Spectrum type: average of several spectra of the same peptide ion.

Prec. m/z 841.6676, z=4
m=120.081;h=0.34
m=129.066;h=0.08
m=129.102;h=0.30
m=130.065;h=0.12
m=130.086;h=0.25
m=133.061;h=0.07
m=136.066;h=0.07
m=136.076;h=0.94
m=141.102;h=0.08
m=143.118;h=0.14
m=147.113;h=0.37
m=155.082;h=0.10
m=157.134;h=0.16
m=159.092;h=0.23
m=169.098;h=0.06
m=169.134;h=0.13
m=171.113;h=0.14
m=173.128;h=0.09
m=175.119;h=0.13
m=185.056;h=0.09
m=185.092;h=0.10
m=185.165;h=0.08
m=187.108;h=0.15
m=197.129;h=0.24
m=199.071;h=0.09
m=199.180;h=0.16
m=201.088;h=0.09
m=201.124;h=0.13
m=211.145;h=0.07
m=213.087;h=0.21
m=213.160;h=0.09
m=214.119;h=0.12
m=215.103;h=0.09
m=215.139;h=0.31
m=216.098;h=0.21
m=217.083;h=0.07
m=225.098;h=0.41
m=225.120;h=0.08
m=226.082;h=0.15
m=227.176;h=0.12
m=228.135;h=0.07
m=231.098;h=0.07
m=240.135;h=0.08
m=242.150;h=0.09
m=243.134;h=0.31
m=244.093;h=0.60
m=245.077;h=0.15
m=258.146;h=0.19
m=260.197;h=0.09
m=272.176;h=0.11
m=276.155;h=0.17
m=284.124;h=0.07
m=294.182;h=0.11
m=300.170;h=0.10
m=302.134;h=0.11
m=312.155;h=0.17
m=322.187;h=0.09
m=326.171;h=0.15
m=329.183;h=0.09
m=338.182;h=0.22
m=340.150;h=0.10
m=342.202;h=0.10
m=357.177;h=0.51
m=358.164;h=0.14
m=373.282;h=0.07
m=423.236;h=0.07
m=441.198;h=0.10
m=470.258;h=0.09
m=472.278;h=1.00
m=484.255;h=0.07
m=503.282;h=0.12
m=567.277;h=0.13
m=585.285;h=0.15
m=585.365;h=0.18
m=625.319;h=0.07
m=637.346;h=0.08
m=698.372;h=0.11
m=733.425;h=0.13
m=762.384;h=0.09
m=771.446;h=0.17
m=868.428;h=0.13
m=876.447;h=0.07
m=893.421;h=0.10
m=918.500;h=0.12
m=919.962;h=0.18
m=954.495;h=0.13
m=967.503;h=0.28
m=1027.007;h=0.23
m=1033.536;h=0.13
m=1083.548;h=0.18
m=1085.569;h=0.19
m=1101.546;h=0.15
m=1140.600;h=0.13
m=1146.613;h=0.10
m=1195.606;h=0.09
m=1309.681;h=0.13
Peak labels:
147.11: y1
260.20: y2
373.28: y3
733.43: y6
918.50: y8
1033.54: y9
1146.61: y10
1309.68: y11
1101.55: y19^2
243.13: b2
342.20: b3
585.29: b5
698.37: b6
129.10: y1-18
130.09: y1-17
225.12: b2-18
567.28: b5-18
215.14: a2
284.12: int ATE-18
302.13: int ATE
312.16: int PDV
322.19: int LAH
357.18: int NEI
441.20: int PDVE
625.32: int PDVELA
136.08: imm. Y
Match: EIVNEIATEYPDVELAHMYIDNATMQLIK
P(correct): 90%
Alternatives: none in contention
Calculated mass: 3362.6414 Da
Explained intensity: 32%
Bonds covered: 13 of 28
From protein: 3-isopropylmalate dehydrogenase (leuB, P30125)
Protein's organism: Escherichia coli
Order not shown by the fragments: E1-I2, N4-E5, A7-Y10, P11-M18, N22-A23, T24-Q26

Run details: The sample was sourced from Escherichia coli. The data were collected using HCD fragmentation.